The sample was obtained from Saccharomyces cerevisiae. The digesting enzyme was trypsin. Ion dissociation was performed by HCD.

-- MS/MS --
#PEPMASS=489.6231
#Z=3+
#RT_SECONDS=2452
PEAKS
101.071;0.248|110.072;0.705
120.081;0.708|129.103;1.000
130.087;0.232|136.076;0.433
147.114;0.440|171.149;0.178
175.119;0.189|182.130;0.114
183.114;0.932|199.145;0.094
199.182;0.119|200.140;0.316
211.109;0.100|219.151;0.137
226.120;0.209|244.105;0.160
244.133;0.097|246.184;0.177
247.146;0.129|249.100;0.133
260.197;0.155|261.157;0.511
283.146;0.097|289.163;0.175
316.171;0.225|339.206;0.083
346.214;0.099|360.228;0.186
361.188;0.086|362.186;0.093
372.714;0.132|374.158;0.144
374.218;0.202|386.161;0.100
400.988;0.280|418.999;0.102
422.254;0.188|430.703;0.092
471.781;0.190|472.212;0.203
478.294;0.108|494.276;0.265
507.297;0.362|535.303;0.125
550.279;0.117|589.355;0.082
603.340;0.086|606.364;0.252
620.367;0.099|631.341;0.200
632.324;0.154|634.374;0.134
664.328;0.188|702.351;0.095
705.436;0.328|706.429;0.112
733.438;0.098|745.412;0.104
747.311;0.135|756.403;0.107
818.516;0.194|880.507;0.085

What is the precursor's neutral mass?
Subtract 1.00728 from the m/z and multiply the result by 3: 1465.847 Da.

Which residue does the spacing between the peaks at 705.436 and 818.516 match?
The peaks are 113.080 apart, matching leucine or isoleucine (L/I) with residue mass 113.084.

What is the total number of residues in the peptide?
13 residues in total.

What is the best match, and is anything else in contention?
QVGVQHIVVFVNK (99%)

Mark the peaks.
y1 = 147.114, y2 = 261.157, y3 = 360.228, y4 = 507.297, y5 = 606.364, y6 = 705.436, y7 = 818.516, y8(2+) = 478.294, y11(2+) = 620.367, y1-H2O = 129.103, y1-NH3 = 130.087, y2-NH3 = 244.133, b2-NH3 = 211.109, b5-H2O = 494.276, b6-H2O = 631.341, b6-NH3 = 632.324, b6-H2O(2+) = 316.171, b7-NH3 = 745.412, b7-H2O(2+) = 372.714, b8-H2O(2+) = 422.254, b9-H2O(2+) = 471.781, a1 = 101.071, a2 = 200.140, int VV-CO = 171.149, int VV = 199.145, int VF-CO = 219.151, int VF = 247.146, int VVF = 346.214, int FVN = 361.188, Imm-H = 110.072, Imm-F = 120.081

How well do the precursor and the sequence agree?
The deviation from the calculated m/z of 489.6208 is +4.7 ppm.

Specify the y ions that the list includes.
y1, y2, y3, y4, y5, y6, y7, y8 and y11.